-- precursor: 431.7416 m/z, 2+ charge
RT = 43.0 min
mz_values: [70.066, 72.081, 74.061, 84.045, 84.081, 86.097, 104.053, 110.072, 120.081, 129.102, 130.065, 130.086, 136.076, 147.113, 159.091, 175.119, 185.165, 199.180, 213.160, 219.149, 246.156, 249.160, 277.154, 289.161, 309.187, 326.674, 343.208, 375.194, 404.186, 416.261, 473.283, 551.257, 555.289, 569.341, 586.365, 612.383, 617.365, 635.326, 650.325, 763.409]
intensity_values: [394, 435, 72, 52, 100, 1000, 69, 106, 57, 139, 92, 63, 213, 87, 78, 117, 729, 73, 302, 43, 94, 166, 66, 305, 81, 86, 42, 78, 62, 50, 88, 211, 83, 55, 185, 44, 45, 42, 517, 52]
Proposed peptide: VIVFDNR
Probability correct: 0.99
PTMs: none
Formula: C39H63N11O11
Monoisotopic mass: 861.4709 Da
Intensity explained: 58%
Backbone bonds with an ion: 6 of 6
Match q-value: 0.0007
Neutral mass: 861.469 Da
Stretches of unproven order: none
Assignments:
- immonium V, 72.081
- immonium L/I, 86.097
- immonium F, 120.081
- y1, 175.119
- a2, 185.165
- b2, 213.160
- y2, 289.161
- y3, 404.186
- y4, 551.257
- y5, 650.325
- y6, 763.409

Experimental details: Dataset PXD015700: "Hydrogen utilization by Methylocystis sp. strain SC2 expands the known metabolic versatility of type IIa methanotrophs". This sample is of Methylocystis hydrogenophila origin. Sample details: strain: SC2; material: cells. The enzyme used for digestion was trypsin. Source instrument: Q Exactive.